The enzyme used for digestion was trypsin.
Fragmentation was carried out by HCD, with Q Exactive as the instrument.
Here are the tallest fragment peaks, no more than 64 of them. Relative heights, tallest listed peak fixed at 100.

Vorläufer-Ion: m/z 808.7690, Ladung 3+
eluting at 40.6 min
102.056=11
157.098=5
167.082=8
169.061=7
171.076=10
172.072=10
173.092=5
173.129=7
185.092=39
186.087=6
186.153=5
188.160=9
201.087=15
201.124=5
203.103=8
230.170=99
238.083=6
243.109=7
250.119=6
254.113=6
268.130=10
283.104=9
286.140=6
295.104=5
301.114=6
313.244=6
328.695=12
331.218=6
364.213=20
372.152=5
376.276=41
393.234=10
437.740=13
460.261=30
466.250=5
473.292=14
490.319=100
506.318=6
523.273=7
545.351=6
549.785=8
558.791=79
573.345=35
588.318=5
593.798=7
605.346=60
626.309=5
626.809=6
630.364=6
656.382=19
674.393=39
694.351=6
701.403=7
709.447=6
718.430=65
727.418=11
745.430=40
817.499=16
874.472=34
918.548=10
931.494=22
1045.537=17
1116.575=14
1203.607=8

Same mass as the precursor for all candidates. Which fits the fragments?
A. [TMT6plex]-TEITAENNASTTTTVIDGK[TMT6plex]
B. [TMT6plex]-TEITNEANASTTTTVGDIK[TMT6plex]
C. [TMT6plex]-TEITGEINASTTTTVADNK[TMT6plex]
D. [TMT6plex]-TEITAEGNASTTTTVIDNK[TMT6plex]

Choice D ([TMT6plex]-TEITAEGNASTTTTVIDNK[TMT6plex]). How many b and y ions match? 7 for A, 5 for B, 7 for C and 16 for D.

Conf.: almost certain
Annotation: y1 (376.276), y2 (490.319), y3 (605.346), y4 (718.430), y5 (817.499), y6 (918.548), b1 (331.218), b2 (460.261), b3 (573.345), b4 (674.393), b5 (745.430), b6 (874.472), b7 (931.494), b8 (1045.537), b9 (1116.575), b10 (1203.607), y2-NH3 (473.292), y3-NH3 (588.318), y4-NH3 (701.403), b4-H2O (656.382), b5-H2O (727.418), a3 (545.351), internal GN (172.072), internal TA (173.092), internal TV-CO (173.129), internal TT-H2O (185.092), internal NA (186.087), internal AE (201.087), internal TV (201.124), internal TT (203.103), internal GNA (243.109), internal EGN-H2O (283.104), internal EGN (301.114), internal AEGN (372.152), immonium E (102.056), intact tag (230.170)